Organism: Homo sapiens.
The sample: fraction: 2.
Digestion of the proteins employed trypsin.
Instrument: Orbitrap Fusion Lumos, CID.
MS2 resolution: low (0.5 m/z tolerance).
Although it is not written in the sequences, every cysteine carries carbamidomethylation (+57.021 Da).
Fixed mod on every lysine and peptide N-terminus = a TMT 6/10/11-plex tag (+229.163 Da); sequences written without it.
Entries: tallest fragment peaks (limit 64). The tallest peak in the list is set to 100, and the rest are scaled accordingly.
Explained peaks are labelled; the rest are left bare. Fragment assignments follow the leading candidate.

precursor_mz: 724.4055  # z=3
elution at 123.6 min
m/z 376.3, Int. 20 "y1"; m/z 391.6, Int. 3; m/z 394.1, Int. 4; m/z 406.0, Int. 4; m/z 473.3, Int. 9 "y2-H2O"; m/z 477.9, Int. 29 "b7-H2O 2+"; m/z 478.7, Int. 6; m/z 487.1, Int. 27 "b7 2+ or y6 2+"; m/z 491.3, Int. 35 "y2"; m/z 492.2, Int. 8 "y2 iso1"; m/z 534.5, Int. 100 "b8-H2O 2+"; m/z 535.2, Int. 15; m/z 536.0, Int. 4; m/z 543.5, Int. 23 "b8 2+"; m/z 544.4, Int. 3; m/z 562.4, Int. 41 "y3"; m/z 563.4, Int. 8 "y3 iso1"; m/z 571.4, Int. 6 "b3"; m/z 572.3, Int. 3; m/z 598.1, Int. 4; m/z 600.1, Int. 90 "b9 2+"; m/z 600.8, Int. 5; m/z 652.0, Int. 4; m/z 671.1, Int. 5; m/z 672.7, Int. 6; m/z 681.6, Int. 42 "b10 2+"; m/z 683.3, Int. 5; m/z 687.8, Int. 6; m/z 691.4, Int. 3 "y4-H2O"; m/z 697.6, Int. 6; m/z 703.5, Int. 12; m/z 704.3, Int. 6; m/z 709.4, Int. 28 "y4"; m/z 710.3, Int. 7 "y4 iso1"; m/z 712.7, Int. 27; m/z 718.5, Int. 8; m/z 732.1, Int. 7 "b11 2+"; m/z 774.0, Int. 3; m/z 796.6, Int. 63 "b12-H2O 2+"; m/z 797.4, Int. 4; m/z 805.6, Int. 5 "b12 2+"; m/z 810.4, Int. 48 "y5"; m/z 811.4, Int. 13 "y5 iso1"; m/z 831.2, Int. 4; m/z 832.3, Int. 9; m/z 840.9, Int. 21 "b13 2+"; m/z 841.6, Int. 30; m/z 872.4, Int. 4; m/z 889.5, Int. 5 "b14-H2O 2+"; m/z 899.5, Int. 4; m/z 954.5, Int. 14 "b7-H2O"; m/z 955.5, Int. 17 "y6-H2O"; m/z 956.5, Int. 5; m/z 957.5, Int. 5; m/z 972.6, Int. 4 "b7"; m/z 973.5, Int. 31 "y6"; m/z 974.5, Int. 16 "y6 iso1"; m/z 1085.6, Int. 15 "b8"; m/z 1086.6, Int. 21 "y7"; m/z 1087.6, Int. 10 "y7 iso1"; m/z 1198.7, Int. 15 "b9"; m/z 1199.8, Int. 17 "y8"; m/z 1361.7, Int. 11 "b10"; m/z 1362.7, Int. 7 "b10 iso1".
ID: DLITQATLLYTM(+15.99)ADK
Assignment confidence: 99%
Modifications: oxidation on M12
Elemental formula: C91[13C]8H165N19[15N]2O30S
Share of listed intensity explained: 80%
Neutral mass: 2170.195 Da
Order not fixed by the main ion series: D1-I3, T4-T7